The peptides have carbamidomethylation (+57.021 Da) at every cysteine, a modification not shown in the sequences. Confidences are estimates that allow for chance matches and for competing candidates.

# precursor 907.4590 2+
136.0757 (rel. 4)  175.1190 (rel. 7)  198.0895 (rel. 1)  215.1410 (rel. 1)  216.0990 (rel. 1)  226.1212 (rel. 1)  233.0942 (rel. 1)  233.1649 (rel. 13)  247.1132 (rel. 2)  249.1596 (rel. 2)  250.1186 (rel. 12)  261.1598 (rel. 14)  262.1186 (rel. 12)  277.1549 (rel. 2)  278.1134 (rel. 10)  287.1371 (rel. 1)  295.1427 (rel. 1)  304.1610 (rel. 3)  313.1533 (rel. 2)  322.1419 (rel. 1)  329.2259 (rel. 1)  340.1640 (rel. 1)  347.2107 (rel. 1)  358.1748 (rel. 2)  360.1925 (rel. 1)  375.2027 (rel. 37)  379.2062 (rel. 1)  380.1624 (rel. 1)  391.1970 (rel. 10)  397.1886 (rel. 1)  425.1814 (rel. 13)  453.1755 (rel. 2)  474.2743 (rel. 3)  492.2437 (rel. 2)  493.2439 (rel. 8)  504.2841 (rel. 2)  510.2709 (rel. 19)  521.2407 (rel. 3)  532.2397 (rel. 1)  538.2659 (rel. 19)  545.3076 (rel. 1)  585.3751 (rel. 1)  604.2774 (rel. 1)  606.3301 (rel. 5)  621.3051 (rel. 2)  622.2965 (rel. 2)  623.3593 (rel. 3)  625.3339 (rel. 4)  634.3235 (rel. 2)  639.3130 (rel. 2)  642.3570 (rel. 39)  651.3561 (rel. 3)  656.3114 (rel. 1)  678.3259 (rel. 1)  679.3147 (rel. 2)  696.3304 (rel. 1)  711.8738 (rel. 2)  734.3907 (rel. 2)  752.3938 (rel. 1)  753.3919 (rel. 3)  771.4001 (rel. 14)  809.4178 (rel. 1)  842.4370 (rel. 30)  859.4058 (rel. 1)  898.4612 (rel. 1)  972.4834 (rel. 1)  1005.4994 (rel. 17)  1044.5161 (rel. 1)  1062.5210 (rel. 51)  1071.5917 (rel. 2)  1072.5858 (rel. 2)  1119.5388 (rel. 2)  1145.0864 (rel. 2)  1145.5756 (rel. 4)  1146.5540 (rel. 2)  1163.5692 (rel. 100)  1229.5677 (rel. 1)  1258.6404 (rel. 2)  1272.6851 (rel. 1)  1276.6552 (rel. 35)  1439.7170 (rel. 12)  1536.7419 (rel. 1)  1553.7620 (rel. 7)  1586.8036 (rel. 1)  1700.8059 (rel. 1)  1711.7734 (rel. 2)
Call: IFNYITGYAEPAGLER
Confidence: very strong, 99%
Mods: none; Share of listed intensity explained: 87%; Bonds covered: 12 of 15
Peak annotations: 175.12 (y1), 304.16 (y2), 545.31 (y5), 642.36 (y6), 771.40 (y7), 842.44 (y8), 1005.50 (y9), 1062.52 (y10), 1163.57 (y11), 1276.66 (y12), 1439.72 (y13), 1553.76 (y14), 261.16 (b2), 375.20 (b3), 538.27 (b4), 651.36 (b5), 752.39 (b6), 809.42 (b7), 972.48 (b8), 287.14 (y2-17), 625.33 (y6-17), 753.39 (y7-18), 1044.52 (y10-18), 1258.64 (y12-18), 1536.74 (y14-17), 358.17 (b3-17), 521.24 (b4-17), 634.32 (b5-17), 734.39 (b6-18), 233.16 (a2), 347.21 (a3), 510.27 (a4), 623.36 (a5), 898.46 (parent-18^2), 215.14 (internal IT), 249.16 (internal YI-28), 250.12 (internal NY-28), 262.12 (internal FN), 277.15 (internal YI), 278.11 (internal NY), 322.14 (internal TGY), 391.20 (internal NYI), 425.18 (internal FNY), 492.24 (internal NYIT), 136.08 (Imm-Y)

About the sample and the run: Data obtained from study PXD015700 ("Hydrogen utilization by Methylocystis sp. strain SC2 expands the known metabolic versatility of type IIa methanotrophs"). The origin of the sample is Methylocystis hydrogenophila. Digestion enzyme: trypsin. The instrument in this experiment was Q Exactive.